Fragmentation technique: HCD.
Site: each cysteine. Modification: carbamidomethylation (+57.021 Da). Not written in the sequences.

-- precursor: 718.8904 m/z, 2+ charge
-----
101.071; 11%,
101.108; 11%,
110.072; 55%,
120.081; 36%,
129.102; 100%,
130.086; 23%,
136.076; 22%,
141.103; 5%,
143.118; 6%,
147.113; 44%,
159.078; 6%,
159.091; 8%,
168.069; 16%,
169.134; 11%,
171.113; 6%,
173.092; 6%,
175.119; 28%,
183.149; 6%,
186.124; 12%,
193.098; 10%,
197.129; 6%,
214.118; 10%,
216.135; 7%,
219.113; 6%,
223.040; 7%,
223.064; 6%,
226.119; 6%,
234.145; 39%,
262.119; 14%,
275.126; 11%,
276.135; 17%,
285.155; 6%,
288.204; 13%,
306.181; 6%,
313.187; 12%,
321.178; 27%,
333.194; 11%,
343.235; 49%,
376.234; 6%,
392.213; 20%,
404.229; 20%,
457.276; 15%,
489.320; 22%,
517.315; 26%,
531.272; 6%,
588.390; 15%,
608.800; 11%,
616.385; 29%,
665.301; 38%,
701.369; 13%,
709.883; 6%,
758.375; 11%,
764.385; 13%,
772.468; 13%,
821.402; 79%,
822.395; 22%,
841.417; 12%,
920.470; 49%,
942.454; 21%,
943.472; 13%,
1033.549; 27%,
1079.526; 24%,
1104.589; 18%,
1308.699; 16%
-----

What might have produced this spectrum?
KGFALVGVGSEASSK (99%)

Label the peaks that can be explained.
101.11	a1
120.08	immonium F
129.10	y1-H2O
130.09	y1-NH3
147.11	y1
159.08	int(AS)
186.12	b2
214.12	int(GVG)
216.14	y2-H2O
219.11	int(FA)
234.15	y2
276.14	int(GFA)
313.19	int(VGVG)
321.18	y3
333.19	b3
376.23	a4
392.21	y4
404.23	b4
489.32	a5
517.32	b5
588.39	a6
616.39	b6
665.30	y7
709.88	parent-H2O²⁺
764.39	y8
772.47	b8
821.40	y9
920.47	y10
1033.55	y11
1104.59	y12
1308.70	y14

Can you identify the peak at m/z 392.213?
m/z 392.213 represents y4, namely the last 4 residues (ASSK), charge 1+.

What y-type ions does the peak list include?
y1, y2, y3, y4, y7, y8, y9, y10, y11, y12 and y14.